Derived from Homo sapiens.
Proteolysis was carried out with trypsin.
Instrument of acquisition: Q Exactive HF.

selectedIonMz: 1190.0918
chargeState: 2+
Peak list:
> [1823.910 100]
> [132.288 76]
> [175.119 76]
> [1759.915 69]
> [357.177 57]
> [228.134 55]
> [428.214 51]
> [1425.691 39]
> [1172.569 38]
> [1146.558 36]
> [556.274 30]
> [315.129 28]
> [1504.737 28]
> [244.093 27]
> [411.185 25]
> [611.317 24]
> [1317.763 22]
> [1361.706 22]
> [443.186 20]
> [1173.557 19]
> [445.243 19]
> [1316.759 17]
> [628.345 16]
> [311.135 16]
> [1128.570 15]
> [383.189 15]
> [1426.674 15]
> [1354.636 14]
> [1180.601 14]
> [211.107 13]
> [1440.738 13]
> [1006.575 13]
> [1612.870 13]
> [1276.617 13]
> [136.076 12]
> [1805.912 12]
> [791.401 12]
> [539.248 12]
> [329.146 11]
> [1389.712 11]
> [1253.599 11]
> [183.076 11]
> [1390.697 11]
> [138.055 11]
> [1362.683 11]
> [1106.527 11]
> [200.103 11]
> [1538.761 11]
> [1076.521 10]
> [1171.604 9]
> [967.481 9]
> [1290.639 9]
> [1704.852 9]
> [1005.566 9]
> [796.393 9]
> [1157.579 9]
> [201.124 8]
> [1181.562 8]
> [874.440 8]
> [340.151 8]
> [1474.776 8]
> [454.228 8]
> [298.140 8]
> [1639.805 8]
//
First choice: LNEAQPSTIATSM(ox)RDSLIDSLT
Estimated probability: 90%
Modified residues: oxidation on M13
Theoretical neutral mass: 2378.1635 Da
Error: +2.3 ppm
Share of listed intensity explained: 47%
Backbone bonds with an ion: 9 of 21
Source protein: Eukaryotic translation initiation factor 6 (EIF6, P56537)
Taxon: Homo sapiens
Stretches of unproven order: L1-N2, P6-S7, S12-T22
Annotation:
  1253.599 y11
  1354.636 y12
  1425.691 y13
  1538.761 y14
  1639.805 y15
  1823.910 y17
  1076.521 y20^2
  228.134 b2
  357.177 b3
  428.214 b4
  556.274 b5
  1474.776 y14-CH4SO
  1759.915 y17-CH4SO
  1805.912 y17-H2O
  967.481 y18-H2O^2
  211.107 b2-NH3
  340.151 b3-NH3
  411.185 b4-NH3
  539.248 b5-NH3
  1181.562 p-NH3^2
  311.135 int(EAQ-H2O)
  315.129 int(NEA)
  329.146 int(EAQ)
  443.186 int(NEAQ)